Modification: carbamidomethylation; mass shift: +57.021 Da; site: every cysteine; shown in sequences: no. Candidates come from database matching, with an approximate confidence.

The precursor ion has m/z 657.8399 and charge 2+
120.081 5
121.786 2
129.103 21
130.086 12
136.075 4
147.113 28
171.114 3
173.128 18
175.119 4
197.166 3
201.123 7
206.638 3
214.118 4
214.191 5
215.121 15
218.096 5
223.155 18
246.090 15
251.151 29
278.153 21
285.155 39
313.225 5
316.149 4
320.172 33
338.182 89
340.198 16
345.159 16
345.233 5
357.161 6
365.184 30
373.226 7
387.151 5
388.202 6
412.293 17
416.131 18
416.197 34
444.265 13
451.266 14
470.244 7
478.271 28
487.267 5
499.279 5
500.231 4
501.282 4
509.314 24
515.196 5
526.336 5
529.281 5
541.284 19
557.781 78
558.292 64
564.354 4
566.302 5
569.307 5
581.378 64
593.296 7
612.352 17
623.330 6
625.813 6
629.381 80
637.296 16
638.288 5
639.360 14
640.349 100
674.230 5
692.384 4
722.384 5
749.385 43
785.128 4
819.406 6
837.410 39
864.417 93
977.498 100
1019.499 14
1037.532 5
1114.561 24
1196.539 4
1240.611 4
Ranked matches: {"SLHLDGVDLSMK": 0.99}
Chemical formula: C56H95N15O19S
Monoisotopic mass: 1313.6649 Da
Mass error: +0.2 ppm
Bond coverage: 9 of 11
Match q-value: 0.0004
From protein: Maternal protein tudor-like isoform X1 (LOC113498000, A0A7E5VZE7)
Organism: Trichoplusia ni
Observed mass: 1313.665 Da
Annotation: {"129.103": "y1-H2O", "130.086": "y1-NH3", "147.113": "y1", "173.128": "a2", "201.123": "b2", "223.155": "int LH-CO", "251.151": "int LH", "278.153": "y2", "316.149": "int DLS", "320.172": "b3-H2O", "338.182": "b3", "365.184": "y3", "387.151": "int DGVD", "451.266": "b4", "478.271": "y4", "557.781": "y10++", "566.302": "b5", "593.296": "y5", "722.384": "b7", "749.385": "y7", "819.406": "b8-H2O", "837.410": "b8", "864.417": "y8", "977.498": "y9", "1037.532": "b10", "1114.561": "y10"}

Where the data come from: Species in the dataset: Spodoptera frugiperda and Trichoplusia ni. Sample details: strain: High Five; material: cells; extract: tryptic peptides, high pH reversed-phase prefractionated; method: MaxQuant Andromeda peak list, HCD FTMS. The enzyme used for digestion was trypsin. Fragments with a clear isotope pattern were recalculated as singly charged ions.